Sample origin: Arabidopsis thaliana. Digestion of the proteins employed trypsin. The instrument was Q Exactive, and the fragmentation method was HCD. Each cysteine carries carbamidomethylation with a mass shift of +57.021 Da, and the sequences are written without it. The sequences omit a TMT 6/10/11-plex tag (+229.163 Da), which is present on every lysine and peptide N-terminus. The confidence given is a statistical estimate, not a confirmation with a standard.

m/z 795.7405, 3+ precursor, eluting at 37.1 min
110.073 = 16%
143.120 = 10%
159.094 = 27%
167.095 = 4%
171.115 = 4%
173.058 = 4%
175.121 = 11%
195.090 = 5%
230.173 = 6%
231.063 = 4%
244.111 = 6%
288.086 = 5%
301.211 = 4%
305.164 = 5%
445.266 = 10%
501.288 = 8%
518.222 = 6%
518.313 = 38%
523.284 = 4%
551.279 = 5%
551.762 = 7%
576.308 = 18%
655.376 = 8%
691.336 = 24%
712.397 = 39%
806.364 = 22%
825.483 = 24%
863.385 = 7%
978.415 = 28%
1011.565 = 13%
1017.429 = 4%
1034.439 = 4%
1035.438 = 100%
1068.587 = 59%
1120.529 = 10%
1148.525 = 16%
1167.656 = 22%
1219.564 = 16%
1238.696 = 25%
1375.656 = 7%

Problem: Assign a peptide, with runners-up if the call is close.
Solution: AGSMDNGDGIAVGWLGHPVFR - 0.90

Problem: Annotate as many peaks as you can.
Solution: imm. H at 110.073 | internal GI-CO at 143.120 | imm. W at 159.094 | internal GH-CO at 167.095 | internal GI at 171.115 | internal GD at 173.058 | y1 at 175.121 | internal GH at 195.090 | whole tag at 230.173 | internal GW at 244.111 | b1 at 301.211 | y2-NH3 at 305.164 | b3 at 445.266 | y4-NH3 at 501.288 | y4 at 518.313 | b4 at 576.308 | y5 at 655.376 | b5 at 691.336 | y6 at 712.397 | y7 at 825.483 | y8 at 1011.565 | b9-NH3 at 1017.429 | y9 at 1068.587 | y10 at 1167.656 | y11 at 1238.696

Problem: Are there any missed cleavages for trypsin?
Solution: Missed cleavages: none.

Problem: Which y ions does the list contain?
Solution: y1, y4, y5, y6, y7, y8, y9, y10 and y11.